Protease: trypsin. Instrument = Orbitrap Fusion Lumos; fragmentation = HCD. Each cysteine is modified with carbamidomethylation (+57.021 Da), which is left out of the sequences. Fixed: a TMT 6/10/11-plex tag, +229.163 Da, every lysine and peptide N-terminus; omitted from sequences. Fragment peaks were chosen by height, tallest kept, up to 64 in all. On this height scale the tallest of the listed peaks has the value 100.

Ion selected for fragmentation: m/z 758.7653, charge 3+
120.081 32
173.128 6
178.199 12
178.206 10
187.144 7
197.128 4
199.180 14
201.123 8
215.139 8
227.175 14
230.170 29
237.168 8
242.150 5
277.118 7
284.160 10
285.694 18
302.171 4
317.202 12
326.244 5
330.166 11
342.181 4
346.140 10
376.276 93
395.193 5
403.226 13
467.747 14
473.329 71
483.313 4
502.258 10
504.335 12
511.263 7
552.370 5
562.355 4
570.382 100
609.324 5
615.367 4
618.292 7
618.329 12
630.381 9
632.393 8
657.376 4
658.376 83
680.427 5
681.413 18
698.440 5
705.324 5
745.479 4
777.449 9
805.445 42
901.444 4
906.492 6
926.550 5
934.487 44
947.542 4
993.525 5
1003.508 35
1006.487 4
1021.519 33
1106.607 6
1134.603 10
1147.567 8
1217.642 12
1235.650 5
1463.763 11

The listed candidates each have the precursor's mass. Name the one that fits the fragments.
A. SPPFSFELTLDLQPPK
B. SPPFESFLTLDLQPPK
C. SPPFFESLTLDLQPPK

Select C (SPPFFESLTLDLQPPK).

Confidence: 99%
Fragment ions:
120.081,imm F
173.128,internal SL-CO
187.144,internal LT-CO
197.128,internal LT-H2O
201.123,internal SL
215.139,internal LT
230.170,cleaved tag
237.168,y(2)++
242.150,internal LQ
277.118,internal FE
284.160,internal SLT-H2O
285.694,y(3)++
302.171,internal SLT
317.202,b(1)+
330.166,internal ESL
342.181,internal PPF
376.276,y(1)+
473.329,y(2)+
483.313,a(3)+
552.370,y(3)-H2O+
570.382,y(3)+
618.292,internal PPFFE
630.381,a(4)+
658.376,b(4)+
680.427,y(4)-H2O+
681.413,y(4)-NH3+
698.440,y(4)+
705.324,internal PPFFES
777.449,a(5)+
805.445,b(5)+
906.492,a(6)+
926.550,y(6)+
934.487,b(6)+
993.525,a(7)+
1003.508,b(7)-H2O+
1021.519,b(7)+
1106.607,a(8)+
1134.603,b(8)+
1217.642,b(9)-H2O+
1235.650,b(9)+
1463.763,b(11)+